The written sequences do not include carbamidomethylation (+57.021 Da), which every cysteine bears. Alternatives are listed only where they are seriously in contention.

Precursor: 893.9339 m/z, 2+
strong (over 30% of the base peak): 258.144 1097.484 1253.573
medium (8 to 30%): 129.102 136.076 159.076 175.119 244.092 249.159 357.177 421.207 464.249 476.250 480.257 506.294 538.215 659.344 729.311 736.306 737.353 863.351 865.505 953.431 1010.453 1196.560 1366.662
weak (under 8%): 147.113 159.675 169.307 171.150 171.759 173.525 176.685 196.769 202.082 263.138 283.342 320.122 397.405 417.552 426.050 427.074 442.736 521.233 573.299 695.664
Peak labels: 175.119 y1+ +R; 480.257 y4+ +AFS; 737.353 y7+ +AGE; 953.431 y9+ +SE; 1010.453 y10+ +G; 1097.484 y11+ +S; 1196.560 y12+ +V; 1253.573 y13+ +G; 1366.662 y14+ +I; 159.076 b2+ +TG; 258.144 b3+ +V; 421.207 b4+ +Y; 573.299 b6-H2O+; 263.138 internal-VY; 136.076 imm(Y)
First choice: TGVYIGVSGSEAGEAFSR (99%)
Mods: none | Calculated monoisotopic mass: 1785.8533 Da | Backbone bonds with an ion: 11 of 17 | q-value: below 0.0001 | Precursor neutral mass: 1785.853 Da

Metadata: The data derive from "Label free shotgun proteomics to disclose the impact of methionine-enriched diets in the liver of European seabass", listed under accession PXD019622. The sample was taken from Dicentrarchus labrax. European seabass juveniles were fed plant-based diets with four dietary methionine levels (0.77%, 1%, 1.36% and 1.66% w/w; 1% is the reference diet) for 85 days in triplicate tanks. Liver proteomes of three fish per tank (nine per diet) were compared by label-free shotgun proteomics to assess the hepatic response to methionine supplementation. Sample conditions: material: liver; time: 85 days of feeding. Protein cleavage by trypsin. The mass spectrometer was Q Exactive.